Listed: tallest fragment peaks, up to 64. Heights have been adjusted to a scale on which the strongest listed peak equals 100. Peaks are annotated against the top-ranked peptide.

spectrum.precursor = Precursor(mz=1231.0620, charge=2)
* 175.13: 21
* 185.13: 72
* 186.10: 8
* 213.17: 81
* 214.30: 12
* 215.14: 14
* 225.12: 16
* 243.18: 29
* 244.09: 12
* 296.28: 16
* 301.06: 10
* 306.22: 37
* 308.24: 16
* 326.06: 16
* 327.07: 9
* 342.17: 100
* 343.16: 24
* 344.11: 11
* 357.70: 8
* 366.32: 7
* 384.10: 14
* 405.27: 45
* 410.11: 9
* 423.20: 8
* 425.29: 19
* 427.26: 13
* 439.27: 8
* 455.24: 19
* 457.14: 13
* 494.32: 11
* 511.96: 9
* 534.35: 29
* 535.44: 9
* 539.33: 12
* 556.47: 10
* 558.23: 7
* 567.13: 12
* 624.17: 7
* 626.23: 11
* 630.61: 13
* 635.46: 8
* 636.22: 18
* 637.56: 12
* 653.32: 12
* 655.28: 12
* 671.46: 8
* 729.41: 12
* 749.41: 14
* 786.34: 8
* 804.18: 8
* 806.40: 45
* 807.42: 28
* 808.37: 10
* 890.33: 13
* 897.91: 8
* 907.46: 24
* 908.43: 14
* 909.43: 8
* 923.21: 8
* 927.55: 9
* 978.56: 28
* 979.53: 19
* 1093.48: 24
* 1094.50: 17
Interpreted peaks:
y1: 175.13
a2: 185.13
b2: 213.17
y2: 306.22
b3: 342.17
y3: 405.27
a4: 427.26
b4: 455.24
y4: 534.35
y4+i: 535.44
b5: 556.47
y5: 635.46
b6-H2O: 653.32
b6: 671.46
y6: 749.41
y7: 806.40
y7+i: 807.42
y8: 907.46
y8+i: 908.43
y9: 978.56
y9+i: 979.53
y10: 1093.48
y10+i: 1094.50
Best hit: VLELTDGGADYSFDATGNTEVMR (99%)
Modifications: none; Error: -0.8 ppm; Matched intensity: 58%; Cleavages seen: 15 of 22; Source protein: S-(hydroxymethyl)glutathione dehydrogenase (N4G62_11420, A0ABU5LRR8); Neutral mass: 2460.109 Da; Order not shown by the fragments: V1-L2, G7-F13

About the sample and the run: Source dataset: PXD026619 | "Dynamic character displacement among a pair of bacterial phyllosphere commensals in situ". The study's record names Rhizobium sp. Leaf68 and Sphingomonas sp. Leaf257. Proteins were proteolysed with trypsin. The instrument was Orbitrap Fusion, and the fragmentation method was HCD. The fragment scans are low resolution (about ±0.5 m/z).